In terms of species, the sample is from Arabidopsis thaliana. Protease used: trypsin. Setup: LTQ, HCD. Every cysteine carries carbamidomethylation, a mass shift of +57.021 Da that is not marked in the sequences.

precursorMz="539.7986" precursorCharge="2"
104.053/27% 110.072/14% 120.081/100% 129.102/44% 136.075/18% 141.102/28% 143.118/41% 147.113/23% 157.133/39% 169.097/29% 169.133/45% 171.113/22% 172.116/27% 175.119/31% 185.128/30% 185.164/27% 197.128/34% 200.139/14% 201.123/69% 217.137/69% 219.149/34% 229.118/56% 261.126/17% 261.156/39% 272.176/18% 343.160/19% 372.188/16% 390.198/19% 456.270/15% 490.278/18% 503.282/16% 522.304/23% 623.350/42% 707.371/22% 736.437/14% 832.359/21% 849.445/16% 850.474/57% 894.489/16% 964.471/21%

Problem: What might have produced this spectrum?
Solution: VENLTSFLR 99%

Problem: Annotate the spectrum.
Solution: y1 at 175.12; y4 at 522.30; y5 at 623.35; y6 at 736.44; y7 at 850.47; b2 at 229.12; b3 at 343.16; a2 at 201.12; imm F at 120.08

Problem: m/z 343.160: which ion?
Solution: The peak at m/z 343.160 is b3: the first 3 residues (VEN), charge 1+.

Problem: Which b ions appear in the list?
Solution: b2 and b3.

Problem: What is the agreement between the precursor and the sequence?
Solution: Error +0.7 ppm vs. calculated m/z 539.7982.